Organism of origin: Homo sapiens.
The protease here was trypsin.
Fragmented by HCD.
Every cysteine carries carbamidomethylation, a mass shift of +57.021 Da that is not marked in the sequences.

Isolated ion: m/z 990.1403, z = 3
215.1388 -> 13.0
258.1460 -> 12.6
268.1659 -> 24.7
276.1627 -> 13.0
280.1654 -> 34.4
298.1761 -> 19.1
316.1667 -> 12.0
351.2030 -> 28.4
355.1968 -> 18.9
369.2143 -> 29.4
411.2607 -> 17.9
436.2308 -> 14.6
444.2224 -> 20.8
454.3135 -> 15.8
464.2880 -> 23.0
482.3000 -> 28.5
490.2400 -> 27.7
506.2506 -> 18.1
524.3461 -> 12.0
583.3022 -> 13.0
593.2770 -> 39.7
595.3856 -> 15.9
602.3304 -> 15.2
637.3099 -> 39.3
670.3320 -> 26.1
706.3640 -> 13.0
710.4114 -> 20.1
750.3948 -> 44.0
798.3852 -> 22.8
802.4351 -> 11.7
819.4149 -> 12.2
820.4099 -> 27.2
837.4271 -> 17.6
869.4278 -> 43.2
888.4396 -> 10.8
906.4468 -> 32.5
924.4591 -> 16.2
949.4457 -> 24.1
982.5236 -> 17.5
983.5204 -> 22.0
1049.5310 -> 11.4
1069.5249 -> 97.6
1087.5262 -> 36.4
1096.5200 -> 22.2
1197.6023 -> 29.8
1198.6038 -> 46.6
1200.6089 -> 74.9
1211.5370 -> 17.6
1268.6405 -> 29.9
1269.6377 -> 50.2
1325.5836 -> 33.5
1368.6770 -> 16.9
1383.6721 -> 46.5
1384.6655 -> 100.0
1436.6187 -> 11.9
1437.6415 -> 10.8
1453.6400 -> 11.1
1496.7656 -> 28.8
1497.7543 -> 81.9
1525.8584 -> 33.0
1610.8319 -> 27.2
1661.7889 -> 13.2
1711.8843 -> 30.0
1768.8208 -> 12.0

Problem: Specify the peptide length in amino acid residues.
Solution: Residues: 25.

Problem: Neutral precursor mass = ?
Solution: The calculation (m/z − 1.00728) × 3 returns 2967.399 Da.

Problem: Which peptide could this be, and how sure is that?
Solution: (pyro)-QQLHFISSYLPAFQNDFENLSTEEK
Est. probability: 0.99
Other contenders: none

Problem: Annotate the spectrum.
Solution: 1069.5249 is b9-H2O, 1497.7543 is b13-H2O, 1200.6089 is b10, 750.3948 is b6, 593.2770 is y5, 637.3099 is b5, 1087.5262 is b9, 1325.5836 is y11, 906.4468 is b8-H2O, 490.2400 is b4, 820.4099 is y7, 949.4457 is y8, 1096.5200 is y9, 444.2224 is int PAFQ, 506.2506 is y4, 837.4271 is b7, 1211.5370 is y10, 1368.6770 is b12, 924.4591 is b8, 706.3640 is y6, 258.1460 is y2-H2O, 819.4149 is b7-H2O, 316.1667 is int PAF, 1768.8208 is y15, 1436.6187 is y12-NH3, 1453.6400 is y12
Likely co-fragmented peptide: APVTLLDAQSLAQSFFNR, charge 2, m/z 989.53; its peaks: 268.1659 is b3, 369.2143 is b4, 436.2308 is y3, 482.3000 is b5, 583.3022 is y4, 595.3856 is b6, 670.3320 is y5, 710.4114 is b7, 798.3852 is y6, 869.4278 is y7, 1197.6023 is y10, 1268.6405 is y11, 1383.6721 is y12